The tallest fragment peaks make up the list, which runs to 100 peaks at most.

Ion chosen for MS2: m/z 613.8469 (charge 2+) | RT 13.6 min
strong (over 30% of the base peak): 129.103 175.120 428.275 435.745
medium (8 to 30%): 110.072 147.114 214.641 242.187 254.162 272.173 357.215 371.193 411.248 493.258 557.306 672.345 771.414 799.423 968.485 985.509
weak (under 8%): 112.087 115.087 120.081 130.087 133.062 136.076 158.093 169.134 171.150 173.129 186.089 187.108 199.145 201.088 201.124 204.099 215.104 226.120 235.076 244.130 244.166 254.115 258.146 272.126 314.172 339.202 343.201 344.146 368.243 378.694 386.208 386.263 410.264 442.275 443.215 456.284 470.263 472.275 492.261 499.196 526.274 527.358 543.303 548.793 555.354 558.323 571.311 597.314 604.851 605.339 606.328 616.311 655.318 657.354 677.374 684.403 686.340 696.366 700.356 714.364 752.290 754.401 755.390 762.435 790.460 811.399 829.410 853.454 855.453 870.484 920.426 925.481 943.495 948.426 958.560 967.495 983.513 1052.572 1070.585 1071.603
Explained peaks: {"175.12": "y1 +R", "428.28": "y3 +PR", "543.30": "y4 +D", "672.35": "y5 +E", "771.41": "y6 +V", "386.21": "y6++", "870.48": "y7 +V", "435.75": "y7++", "985.51": "y8 +D", "493.26": "y8++", "557.31": "y9++ +K", "242.19": "b2 +IK", "357.22": "b3 +D", "456.28": "b4 +V", "555.35": "b5 +V", "799.42": "b7 +ED", "1052.57": "b9 +PR", "158.09": "y1-NH3", "410.26": "y3-H2O", "411.25": "y3-NH3", "526.27": "y4-NH3", "655.32": "y5-NH3", "853.45": "y7-NH3", "967.50": "y8-H2O", "968.49": "y8-NH3", "548.79": "y9-NH3++", "339.20": "b3-H2O", "527.36": "a5", "605.34": "precursor-NH3++", "171.15": "internal-VV-CO", "187.11": "internal-DV-CO", "199.15": "internal-VV", "215.10": "internal-DV", "244.13": "internal-KD", "254.16": "internal-PR", "314.17": "internal-DVV", "343.20": "internal-KDV", "344.15": "internal-VED", "443.22": "internal-DVVE", "112.09": "R-NH3 immonium"}
Peptide call: IKDVVEDPRR (confidence 99%)
PTMs: none | Elemental formula: C52H91N17O17 | Precursor mass error: +1.1 ppm | Matched intensity: 57% | Backbone bonds with an ion: 8 of 9 | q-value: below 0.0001 | Neutral mass: 1225.679 Da

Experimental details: The protein sample was treated with trypsin for digestion. Fragmentation technique: HCD.